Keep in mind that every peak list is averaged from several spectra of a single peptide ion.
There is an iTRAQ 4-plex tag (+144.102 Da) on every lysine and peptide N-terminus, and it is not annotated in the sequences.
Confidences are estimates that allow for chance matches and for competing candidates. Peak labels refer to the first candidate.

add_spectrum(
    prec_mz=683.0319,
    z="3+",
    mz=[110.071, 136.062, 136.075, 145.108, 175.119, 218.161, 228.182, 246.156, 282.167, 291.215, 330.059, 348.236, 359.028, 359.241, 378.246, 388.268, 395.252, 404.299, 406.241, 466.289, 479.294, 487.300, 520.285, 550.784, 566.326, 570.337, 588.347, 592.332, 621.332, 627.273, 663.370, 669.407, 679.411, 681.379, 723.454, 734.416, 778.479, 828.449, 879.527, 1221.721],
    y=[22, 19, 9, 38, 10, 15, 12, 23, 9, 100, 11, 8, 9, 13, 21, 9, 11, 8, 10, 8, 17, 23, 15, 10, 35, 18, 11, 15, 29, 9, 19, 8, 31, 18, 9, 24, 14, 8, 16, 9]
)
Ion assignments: 110.071 = immonium H; 145.108 = tag ion; 282.167 = b1; 291.215 = y1; 395.252 = b2; 406.241 = y2; 466.289 = b3; 520.285 = y3; 550.784 = b10(2+); 592.332 = b5-H2O; 621.332 = y4; 663.370 = b6-H2O; 681.379 = b6; 734.416 = y5; 828.449 = b7
Top candidate: HIAGSAFSNANVLTNDK - near certain, 99%
Modified residues: only the fixed ones
Elemental formula: C83[13C]6H143N25[15N]2O28
Theoretical neutral mass: 2046.0738 Da
Matched intensity: 48%
Bonds covered: 11 of 16

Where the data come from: The sample was sourced from Plasmodium falciparum. Fragmentation method: HCD.